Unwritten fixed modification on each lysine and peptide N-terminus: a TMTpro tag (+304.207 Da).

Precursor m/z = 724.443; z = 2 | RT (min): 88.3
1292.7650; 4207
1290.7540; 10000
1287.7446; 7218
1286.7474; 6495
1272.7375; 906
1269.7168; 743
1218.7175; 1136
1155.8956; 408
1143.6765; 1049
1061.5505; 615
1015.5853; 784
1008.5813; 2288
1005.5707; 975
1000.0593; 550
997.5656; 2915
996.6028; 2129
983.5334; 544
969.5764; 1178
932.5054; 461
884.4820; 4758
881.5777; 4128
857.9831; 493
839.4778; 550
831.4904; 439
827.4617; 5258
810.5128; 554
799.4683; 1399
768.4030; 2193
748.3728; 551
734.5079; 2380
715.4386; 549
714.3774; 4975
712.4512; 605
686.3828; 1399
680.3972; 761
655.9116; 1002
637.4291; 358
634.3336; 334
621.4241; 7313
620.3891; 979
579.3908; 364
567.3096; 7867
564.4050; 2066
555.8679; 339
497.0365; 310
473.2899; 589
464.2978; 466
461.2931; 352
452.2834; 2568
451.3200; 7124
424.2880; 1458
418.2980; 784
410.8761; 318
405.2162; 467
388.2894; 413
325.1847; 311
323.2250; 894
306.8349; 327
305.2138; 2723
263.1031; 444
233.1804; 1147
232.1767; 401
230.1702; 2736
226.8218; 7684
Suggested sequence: FDFLGLK - 99%
Modifications: only the fixed ones
Molecular formula: C58[13C]14H112N10[15N]4O16
Calculated mass: 1446.8732 Da
Share of listed intensity explained: 49%
Bond coverage: 6 of 6
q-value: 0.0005
Source protein: DNA polymerase III subunit alpha (dnaE, Q6MLD4)
Location: 567-573
Taxon: Bdellovibrio bacteriovorus
Measured neutral mass: 1446.871 Da
Residues whose order the peaks leave open: none
Labelled peaks:
| m/z | ion |
|---|---|
| 567.3096 | b(2) |
| 621.4241 | y(3) |
| 451.3200 | y(1) |
| 827.4617 | b(4) |
| 714.3774 | b(3) |
| 884.4820 | b(5) |
| 881.5777 | y(5) |
| 997.5656 | b(6) |
| 305.2138 | cleaved tag |
| 452.2834 | b(1) |
| 734.5079 | y(4) |
| 996.6028 | y(6) |
| 564.4050 | y(2) |
| 424.2880 | a(1) |
| 686.3828 | a(3) |
| 799.4683 | a(4) |
| 969.5764 | a(6) |
| 715.4386 | precursor-H2O++ |
| 263.1031 | internal DF |

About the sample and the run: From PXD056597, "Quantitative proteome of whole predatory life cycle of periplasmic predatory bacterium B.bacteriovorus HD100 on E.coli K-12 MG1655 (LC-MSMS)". The biological material was derived from Bdellovibrio bacteriovorus HD100. The study measures the proteome of the predatory bacterium Bdellovibrio bacteriovorus HD100 across its whole predatory life cycle on Escherichia coli K-12 MG1655 prey, sampling from 15 min to 7 h after mixing, plus attack-phase predator and prey-only controls. Each biological replicate (five in total) was TMTpro 18-plex labelled with a pooled reference, then fractionated at high pH before LC-MS/MS. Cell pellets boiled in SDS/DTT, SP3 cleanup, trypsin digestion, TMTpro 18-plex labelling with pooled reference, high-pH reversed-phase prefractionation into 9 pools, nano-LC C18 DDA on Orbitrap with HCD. Sample details: strain: HD100 and K-12 MG1655; material: cell pellet; genotype: wild type; medium: Ca/HEPES buffer. The proteins were cleaved with trypsin. Data acquired on Orbitrap Fusion Lumos.